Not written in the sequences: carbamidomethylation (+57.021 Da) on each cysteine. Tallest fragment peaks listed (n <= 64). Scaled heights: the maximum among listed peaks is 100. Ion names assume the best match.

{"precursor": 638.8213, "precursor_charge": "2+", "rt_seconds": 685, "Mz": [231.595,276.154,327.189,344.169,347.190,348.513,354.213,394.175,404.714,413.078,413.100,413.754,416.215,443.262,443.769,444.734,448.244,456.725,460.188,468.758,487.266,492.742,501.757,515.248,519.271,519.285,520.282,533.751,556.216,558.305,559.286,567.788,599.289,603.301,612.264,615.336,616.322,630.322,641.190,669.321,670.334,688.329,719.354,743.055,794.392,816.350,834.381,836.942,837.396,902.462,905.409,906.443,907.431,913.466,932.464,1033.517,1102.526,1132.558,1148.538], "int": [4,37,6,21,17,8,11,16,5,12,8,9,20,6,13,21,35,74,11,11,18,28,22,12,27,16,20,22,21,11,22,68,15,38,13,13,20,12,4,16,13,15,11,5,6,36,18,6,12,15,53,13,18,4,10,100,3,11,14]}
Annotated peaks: 276.154 y2 +EK | 347.190 y3 +A | 448.244 y4 +T | 519.271 y5 +A | 719.354 y7 +EA | 834.381 y8 +D | 905.409 y9 +A | 1033.517 y10 +K | 567.788 y11^2+ +T | 603.301 y12^2+ +A | 443.262 b5 | 344.169 b7^2+ +DE | 354.213 b4-18 | 669.321 b7-18 | 456.725 b10-18^2+ | 492.742 b11-17^2+ | 630.322 precursor-17^2+ | 416.215 internal-TKAD
Best candidate: AATKADEAATAEK, probability 0.99
Modified residues: none
Explained intensity: 53%
Bond coverage: 11 of 12
From protein: Poly(3-hydroxyalkanoate) polymerase (CCNA_01444, A0A0H3C9D4)
Position in protein: 14-26
Observed mass: 1275.628 Da
Order not shown by the fragments: E12-K13

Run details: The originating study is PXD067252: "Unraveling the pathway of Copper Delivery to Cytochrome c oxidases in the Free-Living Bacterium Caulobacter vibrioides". In terms of species, the sample is from Caulobacter vibrioides NA1000. Conditions of this sample: strain: NA1000; material: whole cells. Enzyme: trypsin. Mass spectrometer: timsTOF Pro.